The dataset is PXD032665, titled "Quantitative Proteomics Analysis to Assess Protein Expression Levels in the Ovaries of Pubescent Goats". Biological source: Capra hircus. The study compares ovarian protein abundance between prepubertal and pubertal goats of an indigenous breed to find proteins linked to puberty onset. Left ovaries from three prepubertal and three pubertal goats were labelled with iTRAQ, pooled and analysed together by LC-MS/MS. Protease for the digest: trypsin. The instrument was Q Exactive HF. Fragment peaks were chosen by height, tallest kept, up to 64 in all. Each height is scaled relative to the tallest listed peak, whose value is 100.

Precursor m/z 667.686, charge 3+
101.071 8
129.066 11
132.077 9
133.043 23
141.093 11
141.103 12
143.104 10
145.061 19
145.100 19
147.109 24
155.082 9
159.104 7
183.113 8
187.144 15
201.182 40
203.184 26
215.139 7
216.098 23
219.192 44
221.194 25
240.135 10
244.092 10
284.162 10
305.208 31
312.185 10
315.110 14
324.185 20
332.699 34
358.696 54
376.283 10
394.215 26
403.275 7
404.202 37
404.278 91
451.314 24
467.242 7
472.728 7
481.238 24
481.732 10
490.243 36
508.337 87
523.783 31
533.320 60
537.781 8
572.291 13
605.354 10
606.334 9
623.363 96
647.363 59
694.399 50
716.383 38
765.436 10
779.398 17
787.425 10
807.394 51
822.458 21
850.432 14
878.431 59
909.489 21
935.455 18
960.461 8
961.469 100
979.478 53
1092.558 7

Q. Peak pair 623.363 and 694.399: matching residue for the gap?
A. Difference 71.036, in line with alanine (A) (residue mass 71.037).

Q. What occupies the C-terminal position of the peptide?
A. Lysine (K).

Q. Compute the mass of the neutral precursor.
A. 2000.036 Da; that is (m/z − 1.00728) times 3.

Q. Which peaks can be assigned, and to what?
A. 451.314 is y1 | 508.337 is y2 | 623.363 is y3 | 312.185 is y3(2+) | 694.399 is y4 | 765.436 is y5 | 822.458 is y6 | 909.489 is y7 | 404.278 is b1 | 533.320 is b2 | 647.363 is b3 | 807.394 is b4 | 878.431 is b5 | 979.478 is b6 | 1092.558 is b7 | 605.354 is y3-18 | 606.334 is y3-17 | 961.469 is b6-18 | 376.283 is a1 | 779.398 is a4 | 850.432 is a5 | 101.071 is internal GA-28 | 129.066 is internal GA | 145.061 is internal SG | 187.144 is internal TL-28 | 215.139 is internal TL | 216.098 is internal SGA | 244.092 is internal EN | 133.043 is imm C(cam)

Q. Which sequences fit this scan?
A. [iTRAQ8plex]-VENC[Carbamidomethyl]ATLSGAAN[Deamidated]GK[iTRAQ8plex] (very high)

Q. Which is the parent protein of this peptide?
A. C-type lectin domain-containing protein (A0A8C2SHD6), residues 371 to 384; number of other genes with the same peptide: 3.

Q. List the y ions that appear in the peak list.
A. y1, y2, y3, y4, y5, y6 and y7.